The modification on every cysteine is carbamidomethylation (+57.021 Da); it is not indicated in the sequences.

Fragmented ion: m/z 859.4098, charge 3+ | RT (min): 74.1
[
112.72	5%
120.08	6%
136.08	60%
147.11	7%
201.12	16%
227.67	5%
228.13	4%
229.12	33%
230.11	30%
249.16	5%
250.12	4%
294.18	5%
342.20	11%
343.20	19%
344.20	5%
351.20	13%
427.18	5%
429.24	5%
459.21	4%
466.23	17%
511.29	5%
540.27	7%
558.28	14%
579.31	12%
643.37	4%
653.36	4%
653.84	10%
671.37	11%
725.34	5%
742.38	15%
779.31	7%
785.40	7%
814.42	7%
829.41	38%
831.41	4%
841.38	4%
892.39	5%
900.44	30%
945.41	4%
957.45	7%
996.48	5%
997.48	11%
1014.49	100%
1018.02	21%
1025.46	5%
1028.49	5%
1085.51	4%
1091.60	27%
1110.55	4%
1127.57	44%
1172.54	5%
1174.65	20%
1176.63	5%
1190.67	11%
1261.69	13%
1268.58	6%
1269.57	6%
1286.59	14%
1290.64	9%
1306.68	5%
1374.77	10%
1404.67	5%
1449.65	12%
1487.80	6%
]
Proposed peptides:
1) VELSEINGDAGSNYINASYIDGFK - high
PTMs: none; Precursor error: -0.1 ppm; Explained intensity: 68%; Bonds covered: 21 of 23; Stretches of unproven order: V1-E2, G8-D9
Annotation: 1014.49 = y9, 136.08 = imm Y, 1127.57 = y10, 829.41 = y7, 229.12 = b2, 900.44 = y8, 466.23 = y4, 201.12 = a2, 742.38 = y6, 558.28 = b5, 1286.59 = b13, 351.20 = y3, 1449.65 = b14, 579.31 = y5, 342.20 = b3, 671.37 = b6, 1290.64 = y11, 540.27 = b5-18, 957.45 = b9, 785.40 = b7, 147.11 = y1, 1269.57 = b13-17, 1268.58 = b13-18, 120.08 = imm F, 294.18 = y2, 1028.49 = b10, 1172.54 = b12, 429.24 = b4, 1404.67 = y12, 996.48 = y9-18, 228.13 = int IN, 653.36 = b6-18, 1085.51 = b11, 459.21 = int ELSE, 1110.55 = y10-17, 643.37 = a6

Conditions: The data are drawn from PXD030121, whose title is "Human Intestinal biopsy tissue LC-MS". Organism(s): Homo sapiens. Recorded for this sample: material: colon biopsy tissue; clinical group: severe ulcerative colitis; treatment: none (no infliximab history). Digest: trypsin. The mass spectrometer used was Orbitrap Exploris 480, with HCD as the fragmentation method.